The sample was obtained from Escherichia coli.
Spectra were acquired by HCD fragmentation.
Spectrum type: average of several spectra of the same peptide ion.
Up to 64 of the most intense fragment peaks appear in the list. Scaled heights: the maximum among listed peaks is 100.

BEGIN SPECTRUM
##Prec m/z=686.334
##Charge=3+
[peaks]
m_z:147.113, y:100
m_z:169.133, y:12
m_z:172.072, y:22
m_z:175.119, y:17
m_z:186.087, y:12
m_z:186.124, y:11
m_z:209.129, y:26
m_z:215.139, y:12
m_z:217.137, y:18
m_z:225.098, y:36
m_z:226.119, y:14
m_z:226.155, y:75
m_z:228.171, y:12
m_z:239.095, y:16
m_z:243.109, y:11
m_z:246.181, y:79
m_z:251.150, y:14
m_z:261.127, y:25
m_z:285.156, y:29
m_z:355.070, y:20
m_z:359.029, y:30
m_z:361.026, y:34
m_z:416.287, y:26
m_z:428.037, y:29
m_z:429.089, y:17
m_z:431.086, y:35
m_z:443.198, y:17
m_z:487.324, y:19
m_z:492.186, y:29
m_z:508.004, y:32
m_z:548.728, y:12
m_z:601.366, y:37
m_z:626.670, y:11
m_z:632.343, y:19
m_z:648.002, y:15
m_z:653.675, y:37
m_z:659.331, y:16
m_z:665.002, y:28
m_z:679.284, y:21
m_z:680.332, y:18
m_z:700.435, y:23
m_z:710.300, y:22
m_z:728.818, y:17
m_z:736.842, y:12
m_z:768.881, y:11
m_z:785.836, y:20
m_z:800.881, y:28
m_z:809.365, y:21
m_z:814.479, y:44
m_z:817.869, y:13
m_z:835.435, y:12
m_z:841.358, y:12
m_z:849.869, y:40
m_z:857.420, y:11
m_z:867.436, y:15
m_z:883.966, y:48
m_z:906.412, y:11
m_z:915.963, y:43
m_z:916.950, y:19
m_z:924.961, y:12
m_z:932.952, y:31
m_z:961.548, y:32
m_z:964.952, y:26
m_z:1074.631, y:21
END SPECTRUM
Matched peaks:
y1: 147.11
y2: 246.18
y4: 416.29
y5: 487.32
y6: 601.37
y7: 700.44
y8: 814.48
y9: 961.55
y10: 1074.63
y17 2+: 964.95
b2: 226.16
b8 2+: 492.19
b9 2+: 548.73
b11 2+: 679.28
b12 2+: 728.82
b13 2+: 785.84
b15 2+: 849.87
b16 2+: 906.41
y2-H2O: 228.17
y16-H3PO4 2+: 867.44
y17-H3PO4 2+: 915.96
y17-CH4SO 2+: 932.95
b2-NH3: 209.13
b8-H3PO4 2+: 443.20
b15-H3PO4 2+: 800.88
b15-NH3 2+: 841.36
b16-H3PO4 2+: 857.42
prec-H3PO4 3+: 653.68
prec-CH4SO 3+: 665.00
prec-H2O 3+: 680.33
int NA: 186.09
int NAG: 243.11
int VNA: 285.16
Match: KPGM[+15.9949]DRS[+79.9663]DLFNVNAGIVK
Assignment confidence: 0.99
PTMs: oxidation on M4 and phosphorylation on S7
Formula: C85H142N25O30PS
Intensity explained: 61%
Cleavages seen: 12 of 17
From protein: Malate dehydrogenase (mdh, P61889)
Location: 82-99
Organism: Escherichia coli
Order not fixed by the main ion series: G3-D8